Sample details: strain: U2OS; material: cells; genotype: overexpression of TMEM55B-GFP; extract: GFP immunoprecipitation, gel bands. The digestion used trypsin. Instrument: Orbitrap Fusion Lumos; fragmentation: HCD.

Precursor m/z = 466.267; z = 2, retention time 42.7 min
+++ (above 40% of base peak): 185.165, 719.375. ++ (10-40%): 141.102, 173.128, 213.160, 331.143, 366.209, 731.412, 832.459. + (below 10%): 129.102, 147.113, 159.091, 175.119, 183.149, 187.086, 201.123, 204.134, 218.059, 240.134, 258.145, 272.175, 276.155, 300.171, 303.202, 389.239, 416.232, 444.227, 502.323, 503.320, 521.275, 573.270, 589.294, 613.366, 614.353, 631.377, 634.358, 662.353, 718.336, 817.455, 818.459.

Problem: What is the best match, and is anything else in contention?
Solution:
- VLGC[+57.0215]ELLK 0.99

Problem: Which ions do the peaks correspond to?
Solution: 129.10 [y1-H2O], 147.11 [y1], 185.17 [a2], 213.16 [b2], 218.06 [int GC[+57.0215]], 331.14 [int LGC[+57.0215]], 502.32 [y4], 662.35 [y5], 719.38 [y6], 832.46 [y7]

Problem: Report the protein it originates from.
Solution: Dynein heavy chain domain-containing protein 1 (DNHD1, Q96M86), residues 3736 to 3743.

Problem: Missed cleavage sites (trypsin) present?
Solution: Zero.